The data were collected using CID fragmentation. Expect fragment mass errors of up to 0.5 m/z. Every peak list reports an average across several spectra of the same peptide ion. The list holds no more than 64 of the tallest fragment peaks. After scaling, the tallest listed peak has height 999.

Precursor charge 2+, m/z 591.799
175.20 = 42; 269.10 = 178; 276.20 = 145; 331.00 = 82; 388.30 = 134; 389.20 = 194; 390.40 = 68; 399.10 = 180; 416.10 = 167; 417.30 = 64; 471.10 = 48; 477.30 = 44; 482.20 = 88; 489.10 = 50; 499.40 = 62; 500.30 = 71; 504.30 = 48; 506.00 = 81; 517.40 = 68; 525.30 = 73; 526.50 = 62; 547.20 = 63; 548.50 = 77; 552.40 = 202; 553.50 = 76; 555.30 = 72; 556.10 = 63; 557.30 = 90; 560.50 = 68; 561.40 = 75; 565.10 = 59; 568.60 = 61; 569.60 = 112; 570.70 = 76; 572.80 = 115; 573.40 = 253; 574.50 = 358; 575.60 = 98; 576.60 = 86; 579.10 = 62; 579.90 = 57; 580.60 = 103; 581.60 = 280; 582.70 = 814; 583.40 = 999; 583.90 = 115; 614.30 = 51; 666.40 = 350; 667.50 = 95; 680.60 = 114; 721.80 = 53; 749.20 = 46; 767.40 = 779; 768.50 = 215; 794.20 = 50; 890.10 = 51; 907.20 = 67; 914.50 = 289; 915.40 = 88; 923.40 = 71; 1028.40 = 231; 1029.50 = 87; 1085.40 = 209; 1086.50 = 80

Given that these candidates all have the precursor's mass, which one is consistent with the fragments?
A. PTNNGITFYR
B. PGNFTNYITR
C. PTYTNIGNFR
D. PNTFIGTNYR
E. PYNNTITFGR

B, sequence PGNFTNYITR. b and y ions matched to peaks: 2 for A, 14 for B, 2 for C, 4 for D and 3 for E.

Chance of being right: 0.99
Peak assignments: 175.20 is y1+; 269.10 is b3+; 276.20 is y2+; 388.30 is a4+; 389.20 is y3+; 390.40 is y3+ M+1; 399.10 is b4-NH3+; 416.10 is b4+; 417.30 is b4+ M+1; 499.40 is b5-H2O+; 500.30 is b5-NH3+; 517.40 is b5+; 552.40 is y4+; 553.50 is y4+ M+1; 582.70 is precursor-H2O++; 614.30 is b6-NH3+; 666.40 is y5+; 667.50 is y5+ M+1; 767.40 is y6+; 768.50 is y6+ M+1; 794.20 is b7+; 914.50 is y7+; 915.40 is y7+ M+1; 1028.40 is y8+; 1029.50 is y8+ M+1; 1085.40 is y9+; 1086.50 is y9+ M+1